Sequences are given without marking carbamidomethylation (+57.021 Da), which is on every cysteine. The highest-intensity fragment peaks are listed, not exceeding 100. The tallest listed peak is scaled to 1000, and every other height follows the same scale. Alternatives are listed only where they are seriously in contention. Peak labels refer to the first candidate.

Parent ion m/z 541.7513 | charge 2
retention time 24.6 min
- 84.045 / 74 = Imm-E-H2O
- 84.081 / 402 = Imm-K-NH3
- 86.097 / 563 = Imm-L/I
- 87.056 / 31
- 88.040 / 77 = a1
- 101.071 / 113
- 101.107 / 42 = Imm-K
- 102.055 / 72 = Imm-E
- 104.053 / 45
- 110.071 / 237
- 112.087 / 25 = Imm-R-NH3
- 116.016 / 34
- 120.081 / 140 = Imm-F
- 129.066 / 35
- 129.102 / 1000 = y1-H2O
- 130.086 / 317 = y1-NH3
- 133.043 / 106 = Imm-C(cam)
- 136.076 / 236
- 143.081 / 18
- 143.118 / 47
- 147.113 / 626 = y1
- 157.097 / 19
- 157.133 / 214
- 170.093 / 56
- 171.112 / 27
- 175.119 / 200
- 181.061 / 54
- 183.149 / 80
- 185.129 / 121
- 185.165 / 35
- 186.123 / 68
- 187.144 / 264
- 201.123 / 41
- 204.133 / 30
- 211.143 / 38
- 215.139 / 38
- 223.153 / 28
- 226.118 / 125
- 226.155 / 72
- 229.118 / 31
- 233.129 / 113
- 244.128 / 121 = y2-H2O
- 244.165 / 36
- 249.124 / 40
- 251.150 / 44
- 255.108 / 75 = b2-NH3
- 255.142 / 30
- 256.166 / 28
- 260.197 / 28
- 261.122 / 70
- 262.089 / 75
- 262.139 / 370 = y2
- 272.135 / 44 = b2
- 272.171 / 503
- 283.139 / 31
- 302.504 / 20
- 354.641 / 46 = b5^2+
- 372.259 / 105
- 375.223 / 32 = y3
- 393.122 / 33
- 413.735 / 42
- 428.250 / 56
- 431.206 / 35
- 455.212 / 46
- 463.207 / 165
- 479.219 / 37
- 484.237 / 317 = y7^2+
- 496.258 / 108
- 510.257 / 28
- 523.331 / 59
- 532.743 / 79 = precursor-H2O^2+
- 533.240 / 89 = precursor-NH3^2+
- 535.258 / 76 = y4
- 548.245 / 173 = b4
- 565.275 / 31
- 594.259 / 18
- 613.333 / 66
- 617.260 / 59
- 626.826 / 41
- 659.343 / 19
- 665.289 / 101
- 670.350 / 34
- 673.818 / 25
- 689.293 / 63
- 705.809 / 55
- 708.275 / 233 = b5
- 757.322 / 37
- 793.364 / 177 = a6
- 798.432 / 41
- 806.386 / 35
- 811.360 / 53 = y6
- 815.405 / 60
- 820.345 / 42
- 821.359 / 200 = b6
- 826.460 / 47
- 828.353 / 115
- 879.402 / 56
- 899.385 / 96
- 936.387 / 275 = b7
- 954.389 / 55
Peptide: DRFECIDK
Estimated probability: 0.99
Modifications: only the fixed ones
Molecular formula: C45H71N13O16S
Calculated mass: 1081.4862 Da
Matched intensity: 53%
Backbone bonds with an ion: 6 of 7
Taxon: Nasonia vitripennis
Precursor neutral mass: 1081.488 Da

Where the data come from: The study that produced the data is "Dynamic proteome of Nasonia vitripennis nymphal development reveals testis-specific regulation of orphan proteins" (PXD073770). Species of origin: Nasonia vitripennis. Enzyme used for proteolysis: trypsin. The spectra were recorded on Q Exactive HF.